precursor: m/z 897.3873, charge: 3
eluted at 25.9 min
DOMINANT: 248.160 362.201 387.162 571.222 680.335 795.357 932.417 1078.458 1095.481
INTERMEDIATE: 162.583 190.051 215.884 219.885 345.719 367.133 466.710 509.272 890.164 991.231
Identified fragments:
248.160 → y2
362.201 → y3
367.133 → int(HGGD)
387.162 → b4
466.710 → y8^2
509.272 → y4
680.335 → y6
795.357 → y7
932.417 → y8
1078.458 → y9-NH3
1095.481 → y9
Call: SGQNYFAHGGDFGEKYHDGNFNTK (confidence 0.90)
Modifications: none
Formula: C119H160N34O39
Mass error: -6.7 ppm
Matched intensity: 67%
Source protein: Beta-galactosidase (Fjoh_4102, A5FCG4)
Protein positions: 651-674
Measured neutral mass: 2689.140 Da
Order taken from the database: S1-N4, Y5-K15, G19-N20, T23-K24

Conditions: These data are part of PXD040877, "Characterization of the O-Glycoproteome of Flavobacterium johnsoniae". organism=Flavobacterium johnsoniae UW101. Experimental condition: strain: UW101; material: soluble fraction; extract: SDS-PAGE gel bands, trypsin digest. The enzyme used for digestion was trypsin. Recorded on Orbitrap Fusion Lumos.